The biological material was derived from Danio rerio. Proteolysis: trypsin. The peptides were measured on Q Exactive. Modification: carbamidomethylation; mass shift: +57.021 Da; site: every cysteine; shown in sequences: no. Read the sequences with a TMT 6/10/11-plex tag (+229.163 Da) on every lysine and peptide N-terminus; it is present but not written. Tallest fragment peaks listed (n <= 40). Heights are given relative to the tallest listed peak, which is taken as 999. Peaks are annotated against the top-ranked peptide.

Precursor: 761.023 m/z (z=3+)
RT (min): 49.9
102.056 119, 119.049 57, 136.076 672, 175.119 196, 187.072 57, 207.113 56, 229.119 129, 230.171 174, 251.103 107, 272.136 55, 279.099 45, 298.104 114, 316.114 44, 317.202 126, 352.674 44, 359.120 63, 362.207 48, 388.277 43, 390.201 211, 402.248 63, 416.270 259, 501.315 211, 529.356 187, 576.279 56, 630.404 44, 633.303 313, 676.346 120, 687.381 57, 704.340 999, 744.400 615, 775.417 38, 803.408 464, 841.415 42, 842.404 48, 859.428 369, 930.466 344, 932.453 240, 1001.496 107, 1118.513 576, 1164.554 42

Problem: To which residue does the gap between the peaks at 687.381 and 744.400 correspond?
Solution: Peak-to-peak difference 57.019; matches glycine (G), residue mass 57.021.

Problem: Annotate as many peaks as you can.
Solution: 704.34 b4 | 136.08 immonium Y | 744.40 y7 | 1118.51 b8 | 803.41 b5 | 633.30 b3 | 932.45 b6 | 390.20 b1 | 501.32 y4 | 175.12 y1 | 230.17 intact tag | 229.12 int(VE) | 676.35 a4 | 102.06 immonium E | 298.10 int(EAD-H2O) | 251.10 int(DY-CO) | 402.25 y3 | 187.07 int(AD) | 687.38 y6 | 576.28 b2 | 272.14 y2-NH3 | 362.21 a1 | 279.10 int(DY) | 316.11 int(EAD) | 841.42 y8-NH3 | 775.42 a5

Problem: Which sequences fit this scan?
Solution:
#1 CWGAVEADYAANGGEVLNR (confidence 0.90)

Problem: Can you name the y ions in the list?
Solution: y1, y3, y4, y6 and y7.

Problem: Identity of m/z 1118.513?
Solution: The ion at m/z 1118.513 is b8, corresponding to the first 8 residues (CWGAVEAD), charge 1+.

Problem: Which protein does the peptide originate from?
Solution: Myoglobin (mb, Q6VN46), residues 10 to 28.